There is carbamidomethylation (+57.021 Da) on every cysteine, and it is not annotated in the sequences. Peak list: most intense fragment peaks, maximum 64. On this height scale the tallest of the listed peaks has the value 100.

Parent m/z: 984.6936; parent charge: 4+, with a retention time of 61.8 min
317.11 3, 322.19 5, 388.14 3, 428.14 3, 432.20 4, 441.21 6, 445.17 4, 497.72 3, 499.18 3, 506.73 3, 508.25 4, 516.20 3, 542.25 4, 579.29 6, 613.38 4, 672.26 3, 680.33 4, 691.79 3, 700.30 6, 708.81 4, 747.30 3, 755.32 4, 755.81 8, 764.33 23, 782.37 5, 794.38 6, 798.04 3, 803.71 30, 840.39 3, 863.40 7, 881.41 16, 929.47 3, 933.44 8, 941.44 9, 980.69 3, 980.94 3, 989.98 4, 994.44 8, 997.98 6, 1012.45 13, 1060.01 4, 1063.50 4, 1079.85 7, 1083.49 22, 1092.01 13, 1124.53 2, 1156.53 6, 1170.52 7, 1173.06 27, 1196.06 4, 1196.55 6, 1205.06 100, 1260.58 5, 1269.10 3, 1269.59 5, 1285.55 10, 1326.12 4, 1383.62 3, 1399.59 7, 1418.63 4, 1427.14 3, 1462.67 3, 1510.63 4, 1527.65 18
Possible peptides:
  ALHGEATNSMASDNQPEGMISESLDNLESM[+15.9949]M[+15.9949]PNKVR (60%)
  ALHGEATNSMASDNQPEGM[+15.9949]ISESLDNLESM[+15.9949]MPNKVR (20%)
  ALHGEATNSMASDNQPEGM[+15.9949]ISESLDNLESMM[+15.9949]PNKVR (15%)
From protein: Double-stranded RNA-specific adenosine deaminase (ADAR, P55265) | Residues: 679-714 | Taxon: Homo sapiens
Peaks accounted for under the best match: 613.38 is y5; 941.44 is y16^2; 997.98 is y17^2; 1063.50 is y18^2; 1092.01 is y19^2; 1156.53 is y20^2; 1205.06 is y21^2; 803.71 is y21^3; 1326.12 is y23^2; 1383.62 is y24^2; 1427.14 is y25^2; 1462.67 is y26^2; 322.19 is b3; 508.25 is b5; 579.29 is b6; 680.33 is b7; 794.38 is b8; 881.41 is b9; 441.21 is b9^2; 1012.45 is b10; 506.73 is b10^2; 1083.49 is b11; 542.25 is b11^2; 1170.52 is b12; 1285.55 is b13; 1399.59 is b14; 700.30 is b14^2; 1527.65 is b15; 764.33 is b15^2; 1060.01 is y19-CH4SO^2; 1124.53 is y20-CH4SO^2; 1173.06 is y21-CH4SO^2; 1196.06 is y21-H2O^2; 1196.55 is y21-NH3^2; 1260.58 is y22-NH3^2; 1418.63 is y25-NH3^2; 863.40 is b9-H2O; 432.20 is b9-H2O^2; 994.44 is b10-H2O; 497.72 is b10-H2O^2; 691.79 is b14-NH3^2; 1510.63 is b15-NH3; 755.32 is b15-H2O^2; 755.81 is b15-NH3^2; 317.11 is internal-SDN; 388.14 is internal-ASDN; 445.17 is internal-SDNQ

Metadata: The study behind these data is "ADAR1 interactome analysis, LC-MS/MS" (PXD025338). The origin of the sample is Homo sapiens. Recorded for this sample: strain: HEK-293T; material: cells. Cleaved with trypsin. Precursors were fragmented using HCD; instrument: Q Exactive.